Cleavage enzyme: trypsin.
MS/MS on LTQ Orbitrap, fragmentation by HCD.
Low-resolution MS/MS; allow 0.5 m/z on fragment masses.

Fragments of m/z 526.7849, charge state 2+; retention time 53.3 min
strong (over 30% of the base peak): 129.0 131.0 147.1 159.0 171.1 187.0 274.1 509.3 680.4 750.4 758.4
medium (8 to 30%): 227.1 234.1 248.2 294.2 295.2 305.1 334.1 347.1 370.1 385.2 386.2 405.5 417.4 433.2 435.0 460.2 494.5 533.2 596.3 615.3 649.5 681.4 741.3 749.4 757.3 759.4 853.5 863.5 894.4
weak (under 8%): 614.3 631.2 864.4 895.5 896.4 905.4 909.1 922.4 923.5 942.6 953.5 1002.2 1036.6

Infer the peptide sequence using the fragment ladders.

The 2+ precursor ion, m/z 526.7849, has neutral mass 1051.555 Da.

y series, C-terminal residue first, counted from water plus a proton (19.018):
y1 147.1: +128.1 = K/Q
y2 248.2: +101.1 = T
y3 347.1: +98.9 = V
y4 460.2: +113.1 = L/I
y6 680.4: +220.2 = maybe G + Y; order not shown
y8 894.4: +214.0 = maybe D + V, or L/I + T; order not shown
End of the y ladder to MH+: 158.2 = maybe A + S, or G + T; order not shown

b series, N-terminal end first, starting from the mass of a proton (1.007):
b2 159.0: +158.0 = maybe A + S, or G + T; order not shown
b3 274.1: +115.1 = D

b 274.1 plus y 680.4 differs from the neutral mass plus two protons by 99.1 = V

What the steps support is <158.0>DV<220.2>LVT(K/Q); they leave the rest open. Mass does not tell L from I, so L stands for either.

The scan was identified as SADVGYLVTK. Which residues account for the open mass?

The gap of 158.0 is SA, calculated 158.069.
The gap of 220.2 is GY, calculated 220.085.
Its calculated mass is 1051.555 Da, and the precursor gives 1051.555.

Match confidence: 0.99
Ion assignments: 147.1 y1, 248.2 y2, 347.1 y3, 460.2 y4, 680.4 y6, 894.4 y8, 159.0 b2, 274.1 b3, 129.0 y1-H2O, 131.0 a2, 681.4 y6 13C, 895.5 y8 13C